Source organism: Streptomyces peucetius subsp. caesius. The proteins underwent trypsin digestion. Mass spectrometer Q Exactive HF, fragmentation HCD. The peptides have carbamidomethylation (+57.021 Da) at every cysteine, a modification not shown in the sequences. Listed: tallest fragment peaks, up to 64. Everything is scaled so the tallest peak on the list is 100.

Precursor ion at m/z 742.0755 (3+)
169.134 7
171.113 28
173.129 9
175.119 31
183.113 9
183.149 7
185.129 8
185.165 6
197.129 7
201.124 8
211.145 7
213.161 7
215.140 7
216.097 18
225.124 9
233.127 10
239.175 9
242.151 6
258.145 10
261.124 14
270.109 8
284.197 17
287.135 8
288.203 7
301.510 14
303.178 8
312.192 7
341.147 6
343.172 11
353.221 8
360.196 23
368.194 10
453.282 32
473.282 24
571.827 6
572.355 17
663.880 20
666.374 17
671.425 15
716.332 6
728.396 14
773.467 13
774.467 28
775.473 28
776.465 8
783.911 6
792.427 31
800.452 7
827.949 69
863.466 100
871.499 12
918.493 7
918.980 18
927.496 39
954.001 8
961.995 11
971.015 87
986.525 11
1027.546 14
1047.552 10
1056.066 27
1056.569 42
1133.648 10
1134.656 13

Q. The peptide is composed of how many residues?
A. 22 residues in total.

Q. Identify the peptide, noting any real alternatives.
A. LGLSQAAQEALRDAEVVIGGAR
Match confidence: almost certain, 99%

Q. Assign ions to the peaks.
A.
y1	175.119
y3	303.178
y4	360.196
y5	473.282
y6	572.355
y7	671.425
y8	800.452
y9	871.499
y10	986.525
y11^2	571.827
y13^2	663.880
y14^2	728.396
y15^2	792.427
y16^2	827.949
y17^2	863.466
y18^2	927.496
y19^2	971.015
y20^2	1027.546
y21^2	1056.066
b2	171.113
b3	284.197
y4-NH3	343.172
y15-NH3^2	783.911
y18-H2O^2	918.493
y18-NH3^2	918.980
y19-H2O^2	961.995
y21-NH3^2	1047.552
b4-H2O	353.221
int(LS-CO)	173.129
int(LS-H2O)	183.113
int(AL)	185.129
int(VI-CO)	185.165
int(LS)	201.124
int(VI)	213.161
int(SQ)	216.097
int(GLS)	258.145
int(SQA)	287.135
y21^2 13C	1056.569

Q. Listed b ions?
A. b2 and b3.

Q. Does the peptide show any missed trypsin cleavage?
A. The sequence shows 1: after R12.